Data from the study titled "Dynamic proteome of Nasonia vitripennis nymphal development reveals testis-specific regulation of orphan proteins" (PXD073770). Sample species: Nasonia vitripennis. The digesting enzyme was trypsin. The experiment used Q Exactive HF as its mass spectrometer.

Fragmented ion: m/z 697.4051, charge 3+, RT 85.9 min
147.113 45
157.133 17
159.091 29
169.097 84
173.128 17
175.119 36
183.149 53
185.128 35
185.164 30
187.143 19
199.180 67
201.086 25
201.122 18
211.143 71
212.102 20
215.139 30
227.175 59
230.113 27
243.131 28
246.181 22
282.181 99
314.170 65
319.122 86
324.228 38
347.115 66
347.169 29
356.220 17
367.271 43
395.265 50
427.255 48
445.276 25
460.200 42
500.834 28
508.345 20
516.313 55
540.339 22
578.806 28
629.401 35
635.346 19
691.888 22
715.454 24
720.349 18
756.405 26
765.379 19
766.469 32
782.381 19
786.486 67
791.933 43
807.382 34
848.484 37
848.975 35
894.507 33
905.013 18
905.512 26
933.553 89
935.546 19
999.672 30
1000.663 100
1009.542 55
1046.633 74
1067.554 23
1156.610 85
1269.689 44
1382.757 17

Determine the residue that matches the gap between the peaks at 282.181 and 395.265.
Observed 113.084, residue mass 113.084, matched to leucine or isoleucine (L/I).

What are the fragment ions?
y1+ = 147.113, b2+ = 169.097, y2+ = 246.181, b3+ = 282.181, int. LAE = 314.170, int. PLI = 324.228, int. ELL = 356.220, a4+ = 367.271, b4+ = 395.265, int. ILAE = 427.255, y4+ = 445.276, b5+ = 508.345, y5+ = 516.313, y10++ = 578.806, y6+ = 629.401, y11++ = 635.346, y12++ = 691.888, y13++ = 756.405, y14++ = 791.933, y15++ = 848.484, y8+ = 894.507, y16++ = 905.013, y16++ M+1 = 905.512, y9+ = 1009.542, y10+ = 1156.610, y11+ = 1269.689, y12+ = 1382.757

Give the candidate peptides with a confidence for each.
APLILAELLFDQHIAAQVK [firm, 99%]
Probably co-isolated: C[+57.0215]WLFATLNVIR (2+), giving y1+ = 175.119, b2+ = 347.115, b3+ = 460.200, y7+ = 786.486, y8+ = 933.553, y9+ = 1046.633